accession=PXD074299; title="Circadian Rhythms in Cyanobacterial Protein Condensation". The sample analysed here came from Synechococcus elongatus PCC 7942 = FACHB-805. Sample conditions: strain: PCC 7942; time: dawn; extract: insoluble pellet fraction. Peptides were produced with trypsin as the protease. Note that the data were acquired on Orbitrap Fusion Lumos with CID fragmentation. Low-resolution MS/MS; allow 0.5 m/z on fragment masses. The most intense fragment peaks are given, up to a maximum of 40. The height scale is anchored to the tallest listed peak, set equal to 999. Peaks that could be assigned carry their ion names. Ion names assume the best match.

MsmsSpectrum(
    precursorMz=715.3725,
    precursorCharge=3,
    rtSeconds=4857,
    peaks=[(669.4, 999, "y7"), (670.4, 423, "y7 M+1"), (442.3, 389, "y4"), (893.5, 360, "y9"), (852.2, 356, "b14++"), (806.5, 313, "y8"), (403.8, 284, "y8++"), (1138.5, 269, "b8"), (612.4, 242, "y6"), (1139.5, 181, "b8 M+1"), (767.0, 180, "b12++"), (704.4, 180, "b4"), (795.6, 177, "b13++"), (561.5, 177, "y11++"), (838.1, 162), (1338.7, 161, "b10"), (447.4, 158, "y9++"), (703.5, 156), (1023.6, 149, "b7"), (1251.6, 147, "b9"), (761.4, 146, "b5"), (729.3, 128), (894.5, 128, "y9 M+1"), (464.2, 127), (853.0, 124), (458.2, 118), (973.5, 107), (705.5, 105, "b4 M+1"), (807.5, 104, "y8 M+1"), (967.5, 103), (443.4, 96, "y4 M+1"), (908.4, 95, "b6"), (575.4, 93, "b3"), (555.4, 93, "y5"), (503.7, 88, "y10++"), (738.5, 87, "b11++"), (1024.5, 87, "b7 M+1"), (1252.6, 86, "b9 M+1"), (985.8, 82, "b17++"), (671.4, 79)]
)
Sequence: (tmt)-TMIEGFDDISHGGLPIGR 0.99
Molecular formula: C91[13C]4H151N24[15N]O29S; Calculated mass: 2143.0935 Da; Share of listed intensity explained: 85%; Bonds covered: 13 of 17; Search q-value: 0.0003; From protein: Circadian clock oscillator protein KaiC (kaiC, Q79PF4); Position in protein: 23-40; Species: Synechococcus elongatus; Observed mass: 2143.096 Da; Order not shown by the fragments: T1-I3, P15-G17